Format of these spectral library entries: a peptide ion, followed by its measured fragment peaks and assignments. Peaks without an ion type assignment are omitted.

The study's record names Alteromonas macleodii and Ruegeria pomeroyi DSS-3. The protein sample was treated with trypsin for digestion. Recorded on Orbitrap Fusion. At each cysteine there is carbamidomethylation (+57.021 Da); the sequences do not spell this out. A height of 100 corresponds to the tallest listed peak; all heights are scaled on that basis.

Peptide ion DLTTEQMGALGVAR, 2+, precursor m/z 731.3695
1233.623	19.7 <y12>
1132.576	44.8 <y11>
1031.529	47.9 <y10>
902.487	75.3 <y9>
885.463	17.5 <y9-NH3>
774.428	73.3 <y8>
643.388	100.0 <y7>
586.367	16.9 <y6>
542.247	10.2 <b5-H2O>
515.328	25.3 <y5>
413.202	20.9 <b4-H2O>
402.245	36.8 <y4>
359.156	8.2 <internal TEQ>
330.166	14.6 <b3>
312.155	21.0 <b3-H2O>
258.108	8.4 <internal EQ>
246.156	21.9 <y2>
231.097	8.8 <internal TE>
229.117	45.3 <b2>
203.102	11.2 <internal TT>
201.123	77.3 <a2>
185.092	24.5 <internal TT-H2O>
175.119	22.5 <y1>
Conf.: almost certain

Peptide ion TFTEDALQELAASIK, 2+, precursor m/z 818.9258
1388.725	27.0 <y13>
1287.679	15.9 <y12>
1158.635	25.0 <y11>
1148.535	4.7 <b10>
1043.609	15.9 <y10>
972.574	23.7 <y9>
859.488	29.7 <y8>
842.462	10.2 <y8-NH3>
731.429	18.4 <y7>
647.265	7.8 <b6-H2O>
602.386	14.8 <y6>
576.227	6.6 <b5-H2O>
489.303	21.4 <y5>
461.203	3.8 <b4-H2O>
442.230	4.2 <internal ALQE>
418.266	18.4 <y4>
417.162	7.6 <internal TEDA>
371.193	4.8 <internal LQE>
350.171	8.6 <b3>
347.228	17.0 <y3>
346.123	16.9 <internal TED>
332.160	12.9 <b3-H2O>
328.113	4.3 <internal TED-H2O>
260.196	6.4 <y2>
258.108	4.6 <internal QE>
249.123	40.9 <b2>
242.150	3.4 <internal LQ>
231.095	10.0 <internal TE>
221.128	100.0 <a2>
213.087	5.2 <internal TE-H2O>
203.102	8.7 <internal TE-CO>
Conf.: almost certain

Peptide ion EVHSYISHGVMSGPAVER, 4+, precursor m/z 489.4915
715.367	9.5 <y7>
683.813	9.7 <b13-H2O^2>
571.325	19.7 <y5>
555.273	18.0 <b10^2>
546.268	13.8 <b10-H2O^2>
505.738	44.0 <b9^2>
496.733	40.1 <b9-H2O^2>
474.267	100.0 <y4>
468.222	11.9 <b8-H2O^2>
403.230	65.3 <y3>
366.177	15.0 <b3>
348.166	11.6 <b3-H2O>
304.161	25.1 <y2>
287.135	10.5 <y2-NH3>
286.164	32.3 <y5^2>
229.118	9.9 <b2>
201.123	14.8 <a2>
175.119	47.0 <y1>
171.113	17.3 <internal AV>
169.097	10.4 <internal PA>
Conf.: almost certain

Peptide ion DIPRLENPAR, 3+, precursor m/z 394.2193
699.377	8.4 <y6>
610.331	13.9 <internal PRLEN>
496.291	6.5 <internal PRLE>
476.770	100.0 <y8^2>
468.254	6.9 <b8^2>
457.252	5.9 <y4>
343.207	9.7 <y3>
254.161	7.0 <internal PR>
246.156	7.3 <y2>
201.123	86.7 <a2>
175.119	53.0 <y1>
158.092	9.4 <y1-NH3>
Conf.: almost certain